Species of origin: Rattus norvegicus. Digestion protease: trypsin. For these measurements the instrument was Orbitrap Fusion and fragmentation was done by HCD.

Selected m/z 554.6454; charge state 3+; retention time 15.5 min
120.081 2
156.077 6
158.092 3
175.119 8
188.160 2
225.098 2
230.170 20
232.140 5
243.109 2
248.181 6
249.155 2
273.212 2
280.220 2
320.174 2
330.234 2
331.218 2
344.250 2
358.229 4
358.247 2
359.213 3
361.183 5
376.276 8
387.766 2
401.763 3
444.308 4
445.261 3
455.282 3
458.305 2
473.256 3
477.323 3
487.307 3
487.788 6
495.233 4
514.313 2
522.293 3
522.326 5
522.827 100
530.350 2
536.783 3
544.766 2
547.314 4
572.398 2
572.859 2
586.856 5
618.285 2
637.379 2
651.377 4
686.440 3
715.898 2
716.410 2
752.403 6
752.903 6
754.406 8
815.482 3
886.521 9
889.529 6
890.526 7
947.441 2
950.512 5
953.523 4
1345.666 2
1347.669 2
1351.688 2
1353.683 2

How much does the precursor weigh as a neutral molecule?
1660.914 Da, found by subtracting 1.00728 from the m/z and multiplying the difference by 3.

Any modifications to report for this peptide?
Yes, the peptide carries a TMT 6/10/11-plex tag on the N-terminus and a TMT 6/10/11-plex tag on K1.

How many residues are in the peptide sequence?
10 residues long.

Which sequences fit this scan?
[+229.1629]-K[+229.1629]QSLEQEEGR - 99%

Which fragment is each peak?
- y1-NH3, 158.092
- y1, 175.119
- tag ion, 230.170
- y2, 232.140
- b2 2+, 358.247
- y3, 361.183
- b3 2+, 401.763
- b4 2+, 458.305
- b5-NH3 2+, 514.313
- b5 2+, 522.827
- b6 2+, 586.856
- y5, 618.285
- b7 2+, 651.377
- b8 2+, 715.898
- y8, 947.441

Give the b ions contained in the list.
b2, b3, b4, b5, b6, b7 and b8.

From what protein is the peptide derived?
Apoptotic chromatin condensation inducer in the nucleus (Acin1, E9PST5), residues 550 to 559.

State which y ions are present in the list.
y1, y2, y3, y5 and y8.